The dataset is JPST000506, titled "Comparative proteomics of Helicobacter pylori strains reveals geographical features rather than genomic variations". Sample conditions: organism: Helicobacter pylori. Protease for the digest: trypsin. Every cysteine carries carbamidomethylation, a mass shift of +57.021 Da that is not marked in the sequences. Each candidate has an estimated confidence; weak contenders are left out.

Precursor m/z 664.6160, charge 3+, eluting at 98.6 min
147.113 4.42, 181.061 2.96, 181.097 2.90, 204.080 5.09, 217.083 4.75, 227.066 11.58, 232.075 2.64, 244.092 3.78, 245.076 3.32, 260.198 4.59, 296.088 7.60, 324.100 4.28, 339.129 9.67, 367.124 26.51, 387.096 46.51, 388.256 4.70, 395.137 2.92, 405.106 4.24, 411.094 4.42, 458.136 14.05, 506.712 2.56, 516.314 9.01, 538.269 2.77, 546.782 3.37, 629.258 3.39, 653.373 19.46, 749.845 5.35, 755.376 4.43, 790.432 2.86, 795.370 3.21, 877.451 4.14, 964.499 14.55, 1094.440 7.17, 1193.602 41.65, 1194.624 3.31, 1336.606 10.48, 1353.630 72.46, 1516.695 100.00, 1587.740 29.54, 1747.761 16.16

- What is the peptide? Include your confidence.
  EDCAYCTQSSHHQGAIK (very high, 99%)

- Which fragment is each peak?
  - y1+, 147.113
- int. CA-CO, 204.080
- a2+, 217.083
- b2-H2O+, 227.066
- int. CA, 232.075
- b2+, 245.076
- y2+, 260.198
- int. YC, 324.100
- b3-H2O+, 387.096
- y4+, 388.256
- int. CAY, 395.137
- b3+, 405.106
- b4-H2O+, 458.136
- y5+, 516.314
- y10-NH3++, 538.269
- y10++, 546.782
- y6+, 653.373
- y13-H2O++, 749.845
- y7+, 790.432
- y9+, 964.499
- y11+, 1193.602
- y12-NH3+, 1336.606
- y12+, 1353.630
- y13+, 1516.695
- y14+, 1587.740
- y15+, 1747.761

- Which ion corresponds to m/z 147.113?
  The peak at m/z 147.113 is the ion y1+, which here means the last residue (K), charge 1+.

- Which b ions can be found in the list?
  b2 and b3.

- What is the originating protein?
  Biotin synthase (bioB, O25956, Helicobacter pylori), residues 19 to 35.

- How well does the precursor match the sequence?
  The calculated m/z is 664.6160, so the error is 0.0 ppm.